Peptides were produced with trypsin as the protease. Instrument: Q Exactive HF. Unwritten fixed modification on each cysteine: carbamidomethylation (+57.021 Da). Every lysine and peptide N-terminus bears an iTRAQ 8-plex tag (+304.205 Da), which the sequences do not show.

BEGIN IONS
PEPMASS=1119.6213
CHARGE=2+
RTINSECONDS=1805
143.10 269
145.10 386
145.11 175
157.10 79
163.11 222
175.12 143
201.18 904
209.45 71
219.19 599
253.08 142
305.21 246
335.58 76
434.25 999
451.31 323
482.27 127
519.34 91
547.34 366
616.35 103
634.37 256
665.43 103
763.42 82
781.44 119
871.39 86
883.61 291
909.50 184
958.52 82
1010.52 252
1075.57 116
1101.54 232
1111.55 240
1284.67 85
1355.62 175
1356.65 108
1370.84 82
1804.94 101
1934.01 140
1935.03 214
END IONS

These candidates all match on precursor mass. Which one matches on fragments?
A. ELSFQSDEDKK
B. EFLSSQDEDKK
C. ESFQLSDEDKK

A, namely ELSFQSDEDKK.

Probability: 99%
Explained peaks: b1 = 434.25 | b2 = 547.34 | y1 = 451.31 | y2 = 883.61 | b3 = 634.37 | b7 = 1111.55 | b5 = 909.50 | b9 = 1355.62 | b4 = 781.44 | b3-H2O = 616.35 | a2 = 519.34 | b4-H2O = 763.42